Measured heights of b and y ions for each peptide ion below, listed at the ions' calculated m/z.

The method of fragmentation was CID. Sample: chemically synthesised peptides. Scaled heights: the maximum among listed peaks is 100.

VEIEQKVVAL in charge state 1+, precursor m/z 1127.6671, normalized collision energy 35
471.245 (Intensität 3) b4; 529.371 (Intensität 3) y5; 599.304 (Intensität 12) b5;
657.429 (Intensität 3) y6; 727.398 (Intensität 17) b6; 786.472 (Intensität 2) y7;
826.467 (Intensität 75) b7; 899.556 (Intensität 5) y8; 925.535 (Intensität 100) b8;
996.572 (Intensität 83) b9

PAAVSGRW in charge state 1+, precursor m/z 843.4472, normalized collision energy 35
240.134 (Intensität 6) b3; 339.203 (Intensität 16) b4; 418.220 (Intensität 6) y3;
426.235 (Intensität 10) b5; 483.256 (Intensität 3) b6; 505.252 (Intensität 10) y4;
604.320 (Intensität 10) y5; 639.357 (Intensität 100) b7; 675.357 (Intensität 6) y6;
746.394 (Intensität 3) y7

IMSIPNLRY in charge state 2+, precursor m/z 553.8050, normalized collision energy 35
182.081 (Intensität 3) y1; 245.132 (Intensität 18) b2; 332.164 (Intensität 13) b3;
338.182 (Intensität 2) y2; 445.248 (Intensität 13) b4; 463.268 (Intensität 8) b8²⁺;
497.263 (Intensität 4) y8²⁺; 565.309 (Intensität 2) y4; 662.362 (Intensität 100) y5;
775.446 (Intensität 6) y6; 862.478 (Intensität 60) y7; 925.529 (Intensität 4) b8;
993.519 (Intensität 2) y8

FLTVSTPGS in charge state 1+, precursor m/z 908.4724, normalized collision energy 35
260.124 (Intensität 2) y3; 361.172 (Intensität 9) y4; 448.204 (Intensität 7) y5;
461.276 (Intensität 15) b4; 547.272 (Intensität 4) y6; 648.320 (Intensität 13) y7;
649.356 (Intensität 100) b6; 746.408 (Intensität 4) b7; 803.430 (Intensität 9) b8

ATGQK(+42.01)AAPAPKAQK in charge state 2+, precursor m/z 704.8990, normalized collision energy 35
275.171 (Intensität 1) y2; 346.208 (Intensität 7) y3; 358.172 (Intensität 3) b4;
474.303 (Intensität 1) y4; 526.317 (Intensität 4) y10²⁺; 528.278 (Intensität 9) b5;
571.356 (Intensität 41) y5; 590.346 (Intensität 3) y11²⁺; 599.315 (Intensität 12) b6;
618.857 (Intensität 26) y12²⁺; 631.846 (Intensität 5) b13²⁺; 642.393 (Intensität 5) y6;
669.380 (Intensität 8) y13²⁺; 670.352 (Intensität 21) b7; 739.446 (Intensität 100) y7;
767.405 (Intensität 2) b8; 810.483 (Intensität 47) y8; 838.442 (Intensität 18) b9;
881.520 (Intensität 41) y9; 1051.626 (Intensität 13) y10; 1063.589 (Intensität 5) b11;
1134.627 (Intensität 8) b12; 1236.706 (Intensität 2) y12; 1262.685 (Intensität 8) b13

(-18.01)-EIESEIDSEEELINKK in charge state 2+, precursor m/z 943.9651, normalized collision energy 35
275.208 (Intensität 2) y2; 354.166 (Intensität 13) b3; 389.251 (Intensität 16) y3;
441.198 (Intensität 7) b4; 501.777 (Intensität 6) y8²⁺; 502.335 (Intensität 18) y4;
545.293 (Intensität 6) y9²⁺; 570.241 (Intensität 19) b5; 602.806 (Intensität 6) y10²⁺;
615.419 (Intensität 18) y5; 659.348 (Intensität 17) y11²⁺; 683.325 (Intensität 18) b6;
723.870 (Intensität 11) y12²⁺; 744.461 (Intensität 21) y6; 767.386 (Intensität 35) y13²⁺;
798.352 (Intensität 17) b7; 831.907 (Intensität 12) y14²⁺; 870.912 (Intensität 4) b15²⁺;
873.504 (Intensität 28) y7; 885.384 (Intensität 10) b8; 888.449 (Intensität 3) y15²⁺;
1002.547 (Intensität 17) y8; 1014.426 (Intensität 4) b9; 1089.579 (Intensität 80) y9;
1143.469 (Intensität 6) b10; 1204.606 (Intensität 100) y10; 1272.511 (Intensität 11) b11;
1317.690 (Intensität 41) y11; 1385.595 (Intensität 10) b12; 1446.732 (Intensität 5) y12;
1498.680 (Intensität 3) b13; 1533.764 (Intensität 3) y13